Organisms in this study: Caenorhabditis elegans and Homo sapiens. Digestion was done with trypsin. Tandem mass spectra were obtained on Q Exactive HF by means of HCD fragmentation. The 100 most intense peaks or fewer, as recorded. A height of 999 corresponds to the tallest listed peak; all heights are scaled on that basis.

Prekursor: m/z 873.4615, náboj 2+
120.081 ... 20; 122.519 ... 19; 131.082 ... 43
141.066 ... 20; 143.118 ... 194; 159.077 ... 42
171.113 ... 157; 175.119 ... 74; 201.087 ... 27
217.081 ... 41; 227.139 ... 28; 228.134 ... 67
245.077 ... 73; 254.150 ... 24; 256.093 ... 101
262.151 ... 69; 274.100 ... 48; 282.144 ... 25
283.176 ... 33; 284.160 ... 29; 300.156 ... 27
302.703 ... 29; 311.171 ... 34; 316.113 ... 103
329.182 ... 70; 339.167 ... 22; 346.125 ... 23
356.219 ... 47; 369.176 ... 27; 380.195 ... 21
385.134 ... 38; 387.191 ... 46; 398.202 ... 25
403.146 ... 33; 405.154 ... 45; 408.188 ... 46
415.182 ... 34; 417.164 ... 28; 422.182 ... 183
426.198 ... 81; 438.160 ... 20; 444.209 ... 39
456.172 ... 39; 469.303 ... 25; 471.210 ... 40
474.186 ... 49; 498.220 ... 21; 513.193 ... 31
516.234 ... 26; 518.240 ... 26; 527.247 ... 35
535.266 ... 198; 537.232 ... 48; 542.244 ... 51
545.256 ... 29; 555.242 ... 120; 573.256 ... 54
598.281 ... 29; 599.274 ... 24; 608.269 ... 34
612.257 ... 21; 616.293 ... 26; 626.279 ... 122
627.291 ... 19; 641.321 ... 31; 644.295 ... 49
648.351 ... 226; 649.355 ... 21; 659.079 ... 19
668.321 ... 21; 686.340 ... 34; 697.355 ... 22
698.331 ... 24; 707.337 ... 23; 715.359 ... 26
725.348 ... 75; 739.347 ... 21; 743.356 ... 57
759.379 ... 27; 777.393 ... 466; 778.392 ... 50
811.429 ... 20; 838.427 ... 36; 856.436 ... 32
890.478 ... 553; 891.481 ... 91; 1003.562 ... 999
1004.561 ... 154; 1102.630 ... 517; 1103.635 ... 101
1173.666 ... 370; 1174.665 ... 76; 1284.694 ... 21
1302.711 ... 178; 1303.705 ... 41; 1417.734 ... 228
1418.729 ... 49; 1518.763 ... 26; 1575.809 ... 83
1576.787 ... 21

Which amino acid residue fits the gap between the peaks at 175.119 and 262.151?
Measured gap 87.032 versus residue mass 87.032: a match to serine (S).

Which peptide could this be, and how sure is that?
GLGTDEAVLIEILC(cam)SR (confident)

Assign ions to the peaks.
  131.08 internal-GT-CO
  141.07 internal-GT-H2O
  143.12 a2
  159.08 internal-GT
  171.11 b2
  175.12 y1
  201.09 internal-EA
  217.08 internal-TD
  228.13 b3
  245.08 internal-DE
  262.15 y2
  282.14 internal-EAV-H2O
  300.16 internal-EAV
  311.17 b4-H2O
  316.11 internal-DEA
  329.18 b4
  346.13 internal-TDE
  356.22 internal-LIE
  387.19 internal-LGTD
  403.15 internal-GTDE
  405.15 y3-NH3
  415.18 internal-DEAV
  417.16 internal-TDEA
  422.18 y3
  426.20 b5-H2O
  444.21 b5
  469.30 internal-LIEI
  518.24 y4-NH3
  535.27 y4
  545.26 a6
  555.24 b6-H2O
  573.26 b6
  616.29 a7
  626.28 b7-H2O
  644.30 b7
  648.35 y5
  649.36 y5+i
  715.36 a8
  725.35 b8-H2O
  743.36 b8
  759.38 y6-H2O
  777.39 y6
  778.39 y6+i
  838.43 b9-H2O
  856.44 b9
  890.48 y7
  891.48 y7+i
  1003.56 y8
  1004.56 y8+i
  1102.63 y9
  1103.64 y9+i
  1173.67 y10
  1174.67 y10+i
  1284.69 y11-H2O
  1302.71 y11
  1303.71 y11+i
  1417.73 y12
  1418.73 y12+i
  1575.81 y14

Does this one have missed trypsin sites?
None.

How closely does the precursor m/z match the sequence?
The expected m/z is 873.4587, making the error +3.2 ppm.